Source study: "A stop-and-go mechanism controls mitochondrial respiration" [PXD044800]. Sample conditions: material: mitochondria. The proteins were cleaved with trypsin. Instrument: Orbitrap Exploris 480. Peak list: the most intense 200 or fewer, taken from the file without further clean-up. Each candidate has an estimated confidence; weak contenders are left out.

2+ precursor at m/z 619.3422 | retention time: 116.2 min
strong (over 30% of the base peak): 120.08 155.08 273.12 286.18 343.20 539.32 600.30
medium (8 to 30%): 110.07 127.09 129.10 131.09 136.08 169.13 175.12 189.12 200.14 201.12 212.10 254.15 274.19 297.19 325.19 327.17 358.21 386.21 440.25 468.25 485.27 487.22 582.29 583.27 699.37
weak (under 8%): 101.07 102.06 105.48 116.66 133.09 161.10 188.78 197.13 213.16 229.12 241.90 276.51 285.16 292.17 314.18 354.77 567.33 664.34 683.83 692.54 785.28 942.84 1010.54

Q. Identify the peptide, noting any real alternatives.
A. TGNIVDVPVGPGL [0.99]

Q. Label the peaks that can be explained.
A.
- internal GP-CO, 127.09
- internal GP, 155.08
- internal VP-CO, 169.13
- y2, 189.12
- internal VP, 197.13
- internal GPG, 212.10
- internal IV, 213.16
- internal PVG, 254.15
- b3, 273.12
- internal GNI, 285.16
- y3, 286.18
- y4-H2O, 325.19
- y4, 343.20
- a4, 358.21
- b4, 386.21
- b5-NH3, 468.25
- b5, 485.27
- y6, 539.32
- b6-H2O, 582.29
- b6, 600.30
- b7, 699.37

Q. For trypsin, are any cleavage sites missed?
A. Missed cleavages: none.